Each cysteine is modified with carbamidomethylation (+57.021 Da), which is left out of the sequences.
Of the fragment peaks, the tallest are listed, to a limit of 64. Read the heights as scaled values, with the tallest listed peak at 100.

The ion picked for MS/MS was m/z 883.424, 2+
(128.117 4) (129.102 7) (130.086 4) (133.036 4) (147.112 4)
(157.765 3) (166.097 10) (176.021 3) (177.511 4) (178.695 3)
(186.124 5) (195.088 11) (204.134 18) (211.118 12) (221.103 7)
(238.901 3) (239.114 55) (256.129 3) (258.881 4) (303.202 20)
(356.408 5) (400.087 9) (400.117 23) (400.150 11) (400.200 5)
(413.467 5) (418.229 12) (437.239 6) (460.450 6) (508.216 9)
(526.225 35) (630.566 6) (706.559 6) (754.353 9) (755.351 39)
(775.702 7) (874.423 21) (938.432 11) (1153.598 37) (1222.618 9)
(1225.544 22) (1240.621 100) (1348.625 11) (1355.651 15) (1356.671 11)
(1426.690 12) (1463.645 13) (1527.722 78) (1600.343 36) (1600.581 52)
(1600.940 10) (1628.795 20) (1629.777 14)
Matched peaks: 147.112 = y1, 204.134 = y2, 303.202 = y3, 418.229 = y4, 1153.598 = y11, 1240.621 = y12, 1355.651 = y13, 1426.690 = y14, 1628.795 = y16, 239.114 = b2, 526.225 = b5, 1348.625 = b13, 1463.645 = b14, 129.102 = y1-H2O, 130.086 = y1-NH3, 186.124 = y2-H2O, 1222.618 = y12-H2O, 221.103 = b2-H2O, 508.216 = b5-H2O, 211.118 = a2, 874.423 = prec-H2O 2+
Potential peptides:
1. HTTADSPGRPNVDDVGK, probability 0.99
Mods: none | Elemental formula: C72H116N24O28 | Calculated mass: 1764.8391 Da | Intensity explained: 50% | Bonds covered: 10 of 16

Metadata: The sample material stems from Schistosoma mansoni. Experimental condition: material: esophageal fragment of adult worm; time: adult, 45 days after mouse infection. The digesting enzyme was trypsin. Instrument of acquisition: Q Exactive HF.